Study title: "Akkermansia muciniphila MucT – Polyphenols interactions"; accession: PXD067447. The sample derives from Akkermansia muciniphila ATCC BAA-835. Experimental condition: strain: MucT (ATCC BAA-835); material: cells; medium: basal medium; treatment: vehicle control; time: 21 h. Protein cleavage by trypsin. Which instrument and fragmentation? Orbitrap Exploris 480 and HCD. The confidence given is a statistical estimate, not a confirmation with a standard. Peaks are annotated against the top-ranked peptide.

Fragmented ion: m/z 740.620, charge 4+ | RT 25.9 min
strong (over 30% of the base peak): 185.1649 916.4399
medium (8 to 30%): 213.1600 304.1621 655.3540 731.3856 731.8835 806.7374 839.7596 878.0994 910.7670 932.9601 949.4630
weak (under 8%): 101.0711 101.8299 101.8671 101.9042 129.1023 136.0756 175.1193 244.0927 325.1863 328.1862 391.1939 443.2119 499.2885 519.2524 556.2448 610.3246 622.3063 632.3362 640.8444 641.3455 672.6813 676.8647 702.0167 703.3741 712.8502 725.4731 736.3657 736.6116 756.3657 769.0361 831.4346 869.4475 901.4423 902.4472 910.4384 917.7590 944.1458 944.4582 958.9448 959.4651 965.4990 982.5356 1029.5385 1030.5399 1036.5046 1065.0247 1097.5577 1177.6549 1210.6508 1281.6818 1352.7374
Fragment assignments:
916.4399 → y24+++
185.1649 → a2
949.4630 → y25+++
806.7374 → y21+++
213.1600 → b2
878.0994 → y23+++
839.7596 → y22+++
304.1621 → y2
703.3741 → y6
175.1193 → y1
672.6813 → y17+++
443.2119 → b4
519.2524 → y4
632.3362 → y5
736.3657 → precursor-NH3++++
769.0361 → y20+++
1065.0247 → b19++
736.6116 → precursor-NH3++++ isotope
328.1862 → b3
101.0711 → imm Q
831.4346 → y7
391.1939 → y3
Proposed peptide: LVDDVLACDEARRNAETEKQALQSER - 99%
Molecular formula: C120H203N39O46S | Calculated monoisotopic mass: 2958.4465 Da | Bond coverage: 14 of 25 | From protein: Serine--tRNA ligase (serS, B2UPP6) | Location: 28-53 | Species: Akkermansia muciniphila | Measured neutral mass: 2958.451 Da | Order not shown by the fragments: A7-D9, E10-K19
Likely co-fragmented peptide: KAALDLLSLHDER (2+), giving b5 499.2885, y4 556.2448, y6 756.3657, y7 869.4475, y8 982.5356, y9 1097.5577, b11 1177.6549, y10 1210.6508, y11 1281.6818